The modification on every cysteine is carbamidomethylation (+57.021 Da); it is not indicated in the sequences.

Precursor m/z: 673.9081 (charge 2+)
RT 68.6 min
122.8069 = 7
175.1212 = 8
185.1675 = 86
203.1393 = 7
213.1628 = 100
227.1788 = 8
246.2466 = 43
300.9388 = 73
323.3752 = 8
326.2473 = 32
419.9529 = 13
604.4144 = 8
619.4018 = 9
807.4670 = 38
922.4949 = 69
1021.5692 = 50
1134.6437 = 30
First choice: VLLVDGMALLFR (near certain, 99%)
Elemental formula: C63H107N15O15S
Calculated monoisotopic mass: 1345.7792 Da
Precursor mass error: +16.7 ppm
Matched intensity: 73%
Bond coverage: 6 of 11
Residues the ladder does not order: V1-L2, G6-M7, A8-F11
Peak assignments: {"175.1212": "y1", "619.4018": "y5", "807.4670": "y7", "922.4949": "y8", "1021.5692": "y9", "1134.6437": "y10", "213.1628": "b2", "326.2473": "b3", "185.1675": "a2", "227.1788": "internal LL"}

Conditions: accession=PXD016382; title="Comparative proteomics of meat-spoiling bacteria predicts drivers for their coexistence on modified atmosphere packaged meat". The sample: material: bacterial cells; medium: meat simulation medium; time: exponential growth phase. Protease: trypsin. The peptide ions were fragmented by HCD; the mass spectrometer was Q Exactive HF-X.